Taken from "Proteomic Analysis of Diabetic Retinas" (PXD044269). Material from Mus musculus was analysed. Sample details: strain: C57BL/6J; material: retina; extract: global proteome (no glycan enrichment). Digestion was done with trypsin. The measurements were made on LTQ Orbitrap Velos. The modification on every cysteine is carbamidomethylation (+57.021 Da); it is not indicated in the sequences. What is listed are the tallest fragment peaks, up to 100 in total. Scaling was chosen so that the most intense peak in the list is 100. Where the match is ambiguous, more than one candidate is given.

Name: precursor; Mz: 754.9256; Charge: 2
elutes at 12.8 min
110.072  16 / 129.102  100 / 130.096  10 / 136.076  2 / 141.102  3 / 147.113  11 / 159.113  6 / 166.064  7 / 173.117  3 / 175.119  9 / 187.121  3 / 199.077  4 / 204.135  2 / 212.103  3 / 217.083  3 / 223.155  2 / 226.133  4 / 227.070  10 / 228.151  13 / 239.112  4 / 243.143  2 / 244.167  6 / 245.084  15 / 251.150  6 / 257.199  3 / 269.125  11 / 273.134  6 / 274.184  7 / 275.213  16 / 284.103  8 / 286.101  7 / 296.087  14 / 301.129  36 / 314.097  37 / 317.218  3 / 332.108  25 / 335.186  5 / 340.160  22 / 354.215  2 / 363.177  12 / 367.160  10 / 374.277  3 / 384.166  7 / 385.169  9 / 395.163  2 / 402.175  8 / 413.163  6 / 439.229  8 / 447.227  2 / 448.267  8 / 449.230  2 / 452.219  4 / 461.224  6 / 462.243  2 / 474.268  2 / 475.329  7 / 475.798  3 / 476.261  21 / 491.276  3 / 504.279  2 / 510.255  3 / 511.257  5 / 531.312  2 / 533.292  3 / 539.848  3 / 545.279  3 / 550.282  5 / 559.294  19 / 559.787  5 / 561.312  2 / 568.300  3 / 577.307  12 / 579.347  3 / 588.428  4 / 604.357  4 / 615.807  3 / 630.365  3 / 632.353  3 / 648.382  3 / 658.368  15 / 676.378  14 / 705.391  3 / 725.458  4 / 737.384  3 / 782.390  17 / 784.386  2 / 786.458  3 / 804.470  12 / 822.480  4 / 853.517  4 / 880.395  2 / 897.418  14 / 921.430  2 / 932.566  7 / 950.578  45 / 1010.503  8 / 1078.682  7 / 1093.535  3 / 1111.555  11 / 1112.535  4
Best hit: EDSVKPGAHLTVKK - near certain
PTMs: none
Chemical formula: C66H113N19O21
Calculated monoisotopic mass: 1507.8358 Da
Precursor error: +0.5 ppm
Intensity explained: 47%
Bonds covered: 10 of 13
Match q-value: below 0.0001
Stretches of unproven order: E1-S3, G7-A8
Peaks accounted for: {"imm H": 110.072, "y1-H2O": 129.102, "y1": 147.113, "a2": 217.083, "b2-H2O": 227.070, "y2-H2O": 257.199, "y2": 275.213, "b3-H2O": 314.097, "b3": 332.108, "internal-KPGA": 354.215, "internal-PGAH": 363.177, "y3": 374.277, "b4-H2O": 413.163, "b9-H2O²⁺": 452.219, "b9²⁺": 461.224, "y4": 475.329, "y9²⁺": 475.798, "internal-PGAHL": 476.261, "y10²⁺": 539.848, "b11-H2O²⁺": 559.294, "b11-NH3²⁺": 559.787, "b11²⁺": 568.300, "internal-PGAHLT": 577.307, "y6": 725.458, "b8": 784.386, "y8": 853.517, "b9": 921.430, "y9-H2O": 932.566, "y9": 950.578, "y10": 1078.682}